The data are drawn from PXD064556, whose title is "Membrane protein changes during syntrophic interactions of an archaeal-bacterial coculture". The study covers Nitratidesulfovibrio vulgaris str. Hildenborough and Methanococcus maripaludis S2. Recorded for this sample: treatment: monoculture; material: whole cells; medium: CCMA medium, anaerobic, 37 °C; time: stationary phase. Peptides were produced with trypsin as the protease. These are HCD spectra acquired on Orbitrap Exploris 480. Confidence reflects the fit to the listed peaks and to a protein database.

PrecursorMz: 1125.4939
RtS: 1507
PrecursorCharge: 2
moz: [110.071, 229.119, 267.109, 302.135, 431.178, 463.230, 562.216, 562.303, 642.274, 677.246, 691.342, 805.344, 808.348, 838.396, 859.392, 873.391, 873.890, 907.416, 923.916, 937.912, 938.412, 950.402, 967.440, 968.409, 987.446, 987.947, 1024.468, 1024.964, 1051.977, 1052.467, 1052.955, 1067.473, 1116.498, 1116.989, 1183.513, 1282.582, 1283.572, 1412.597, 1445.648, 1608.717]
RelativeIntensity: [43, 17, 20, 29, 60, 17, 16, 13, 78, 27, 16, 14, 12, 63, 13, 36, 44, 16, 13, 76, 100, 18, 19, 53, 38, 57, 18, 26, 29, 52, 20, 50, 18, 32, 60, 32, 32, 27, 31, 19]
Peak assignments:
mz,ion
642.274,y5
838.396,y7
967.440,y8
1183.513,y10
1282.582,y11
1445.648,y12
1024.468,y17++
302.135,b3
431.178,b4
562.216,b5
677.246,b6
805.344,b7
968.409,b8
1067.473,b9
1412.597,b12
1608.717,b14
873.391,b15++
937.912,b16++
987.446,b17++
1051.977,b18++
950.402,b8-H2O
1116.498,p-H2O++
1116.989,p-NH3++
229.119,internal VE
267.109,internal HE
463.230,internal EPVH
562.303,internal PVHEV
691.342,internal PVHEVE
110.071,imm(H)
873.890,b15++ isotope
938.412,b16++ isotope
987.947,b17++ isotope
1024.964,y17++ isotope
Candidate sequences:
1. SDVEMDKYVSEEPVHEVEE: firm, 99%
Modified residues: none | Monoisotopic mass: 2248.9682 Da | Precursor error: +2.3 ppm | Source protein: Conserved hypothetical Archael protein (MMP1533, Q6LX20) | Residues: 132-150 | Species: Methanococcus maripaludis | Measured neutral mass: 2248.973 Da